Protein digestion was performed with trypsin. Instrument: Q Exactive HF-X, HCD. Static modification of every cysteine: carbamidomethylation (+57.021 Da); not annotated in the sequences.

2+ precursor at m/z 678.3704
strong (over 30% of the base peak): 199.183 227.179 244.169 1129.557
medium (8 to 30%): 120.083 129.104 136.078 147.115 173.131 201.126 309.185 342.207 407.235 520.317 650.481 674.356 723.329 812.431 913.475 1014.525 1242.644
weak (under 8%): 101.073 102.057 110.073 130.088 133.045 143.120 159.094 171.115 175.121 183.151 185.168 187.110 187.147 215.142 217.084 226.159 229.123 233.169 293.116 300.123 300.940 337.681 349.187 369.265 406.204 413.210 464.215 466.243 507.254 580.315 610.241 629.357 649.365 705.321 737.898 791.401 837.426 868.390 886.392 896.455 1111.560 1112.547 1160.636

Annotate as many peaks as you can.
147.12 y(1) +K | 244.17 y(2) +P | 407.24 y(3) +Y | 520.32 y(4) +L | 649.37 y(5) +E | 812.43 y(6) +Y | 913.48 y(7) +T | 1014.53 y(8) +T | 1129.56 y(9) +D | 1242.64 y(10) +L | 227.18 b(2) +LL | 342.21 b(3) +D | 129.10 y(1)-H2O | 130.09 y(1)-NH3 | 226.16 y(2)-H2O | 896.46 y(7)-NH3 | 199.18 a(2) | 201.13 int. LD-CO | 217.08 int. DT | 229.12 int. LD | 293.12 int. YE | 406.20 int. YEL | 507.25 int. TYEL | 102.06 imm E | 136.08 imm Y

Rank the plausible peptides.
LLDTTYELYPK (99%)

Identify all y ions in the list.
y1, y2, y3, y4, y5, y6, y7, y8, y9 and y10.

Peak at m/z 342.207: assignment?
The signal at m/z 342.207 is annotated b(3): the first 3 residues (LLD), charge 1+.

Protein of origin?
Uncharacterized protein (RAK27_04575, A0AAW9JNB9, Carnobacterium maltaromaticum), residues 40 to 50.